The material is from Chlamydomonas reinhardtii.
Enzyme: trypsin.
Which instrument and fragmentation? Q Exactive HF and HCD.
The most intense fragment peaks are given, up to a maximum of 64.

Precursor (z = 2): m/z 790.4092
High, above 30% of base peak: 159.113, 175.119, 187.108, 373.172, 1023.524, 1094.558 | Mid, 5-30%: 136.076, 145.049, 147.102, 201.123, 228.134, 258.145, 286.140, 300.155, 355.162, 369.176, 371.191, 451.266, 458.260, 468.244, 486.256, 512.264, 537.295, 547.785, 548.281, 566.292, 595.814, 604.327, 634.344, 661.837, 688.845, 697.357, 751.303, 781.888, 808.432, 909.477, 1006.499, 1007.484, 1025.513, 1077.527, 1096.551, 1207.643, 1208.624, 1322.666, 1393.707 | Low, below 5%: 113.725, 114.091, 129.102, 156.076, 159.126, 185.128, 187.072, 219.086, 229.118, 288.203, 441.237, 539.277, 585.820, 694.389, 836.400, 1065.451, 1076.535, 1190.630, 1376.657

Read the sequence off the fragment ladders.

The neutral mass is 1578.804 Da for the 2+ precursor at m/z 790.4092.

From a start of water plus a proton (19.018), the y ions read from the C-terminal end:
y1 175.119: +156.101 = R
y2 288.203: +113.084 = L/I
y3 451.266: +163.063 = Y
y4 566.292: +115.026 = D
y5 694.389: +128.097 = K
y6 808.432: +114.043 = N
y7 909.477: +101.045 = T
y8 1023.524: +114.047 = N
y9 1094.558: +71.034 = A
y10 1207.643: +113.085 = L/I
y11 1322.666: +115.023 = D
y12 1393.707: +71.041 = A
Between the last y ion and the whole peptide (MH+): 186.10 = tentatively S + V, order unknown

b series | from N-terminus | start H+ (1.007):
b2 187.108: +186.101 = tentatively S + V, order unknown
b3 258.145: +71.037 = A
b4 373.172: +115.027 = D
b5 486.256: +113.084 = L/I

Reading, N- to C-terminus: [186.101]ADLANTNKDYLR (unresolved stretches are given as masses). Read L as L or I.

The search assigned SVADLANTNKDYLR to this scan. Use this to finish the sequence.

186.101 = SV (calculated 186.100)
Its calculated mass is 1578.800 Da, and the precursor gives 1578.804.

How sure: confident
Peak assignments: imm(Y) at 136.076; a_2 at 159.113; y_1 at 175.119; internal LA at 185.128; internal AD at 187.072; b_2 at 187.108; internal DL-CO at 201.123; internal DL at 229.118; b_3 at 258.145; internal VAD at 286.140; y_2 at 288.203; internal ADL at 300.155; b_4-H2O at 355.162; internal ADLA at 371.191; b_4 at 373.172; y_3 at 451.266; a_5 at 458.260; b_5-H2O at 468.244; b_5 at 486.256; y_8++ at 512.264; b_6-H2O at 539.277; y_9++ at 547.785; y_4-H2O at 548.281; y_4 at 566.292; y_10-NH3++ at 595.814; y_10++ at 604.327; y_11++ at 661.837; y_12-NH3++ at 688.845; y_5 at 694.389; y_12++ at 697.357; prec-NH3++ at 781.888; y_6 at 808.432; y_7 at 909.477; y_8-NH3 at 1006.499; y_8 at 1023.524; y_9-NH3 at 1077.527; y_9 at 1094.558; y_10 at 1207.643; y_11 at 1322.666; y_12 at 1393.707